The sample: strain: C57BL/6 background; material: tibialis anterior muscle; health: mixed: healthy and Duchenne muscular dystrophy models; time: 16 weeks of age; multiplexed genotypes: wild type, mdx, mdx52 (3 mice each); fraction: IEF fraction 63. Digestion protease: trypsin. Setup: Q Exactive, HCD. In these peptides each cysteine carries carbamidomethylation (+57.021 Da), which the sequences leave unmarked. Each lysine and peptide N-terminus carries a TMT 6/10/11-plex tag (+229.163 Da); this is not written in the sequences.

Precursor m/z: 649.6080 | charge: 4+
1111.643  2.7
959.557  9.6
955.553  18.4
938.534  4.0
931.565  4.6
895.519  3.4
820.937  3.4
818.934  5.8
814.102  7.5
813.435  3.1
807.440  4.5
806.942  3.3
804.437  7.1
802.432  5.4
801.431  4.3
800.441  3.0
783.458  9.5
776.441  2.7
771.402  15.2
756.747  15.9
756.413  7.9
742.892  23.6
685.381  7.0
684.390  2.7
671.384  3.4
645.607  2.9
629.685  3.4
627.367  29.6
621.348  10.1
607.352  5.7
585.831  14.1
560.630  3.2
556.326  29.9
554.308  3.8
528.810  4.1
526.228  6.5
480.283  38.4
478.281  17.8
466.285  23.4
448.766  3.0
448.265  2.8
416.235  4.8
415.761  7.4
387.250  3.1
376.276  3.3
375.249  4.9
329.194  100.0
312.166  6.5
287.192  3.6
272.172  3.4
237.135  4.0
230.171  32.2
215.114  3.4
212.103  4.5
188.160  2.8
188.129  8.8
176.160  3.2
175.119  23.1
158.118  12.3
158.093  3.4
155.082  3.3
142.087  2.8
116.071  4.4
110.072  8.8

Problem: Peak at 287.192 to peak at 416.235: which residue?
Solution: A residue mass of 129.043, that of glutamate (E), matches the observed gap of 129.043.

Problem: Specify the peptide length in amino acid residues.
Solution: The peptide is 21 residues long.

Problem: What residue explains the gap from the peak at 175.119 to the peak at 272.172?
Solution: Difference 97.053, in line with proline (P) (residue mass 97.053).

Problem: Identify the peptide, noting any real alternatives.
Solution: GEKGEPGGAGADGVPGKDGPR - secure, 99%

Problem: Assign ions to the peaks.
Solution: 175.119 = y1; 272.172 = y2; 329.194 = y3; 955.553 = y7; 478.281 = y7^2+; 1111.643 = y9; 556.326 = y9^2+; 818.934 = y16^2+; 287.192 = b1; 416.235 = b2; 387.250 = b3^2+; 415.761 = b4^2+; 959.557 = b5; 480.283 = b5^2+; 528.810 = b6^2+; 585.831 = b8^2+; 621.348 = b9^2+; 685.381 = b11^2+; 742.892 = b12^2+; 771.402 = b13^2+; 820.937 = b14^2+; 756.413 = b18^3+; 158.093 = y1-17; 312.166 = y3-17; 938.534 = y7-17; 931.565 = a5; 155.082 = int PG; 212.103 = int PGG; 627.367 = int PGKD; 684.390 = int PGKDG; 230.171 = tag ion; 756.747 = b18^3+ isotope

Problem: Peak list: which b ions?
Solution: b1, b2, b3, b4, b5, b6, b8, b9, b11, b12, b13, b14 and b18.

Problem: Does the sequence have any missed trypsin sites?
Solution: 2 left uncut: after K3 and K17.

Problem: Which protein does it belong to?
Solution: Collagen alpha-1(III) chain (Col3a1, P08121), residues 740 to 760.

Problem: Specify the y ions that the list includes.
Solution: y1, y2, y3, y7, y9 and y16.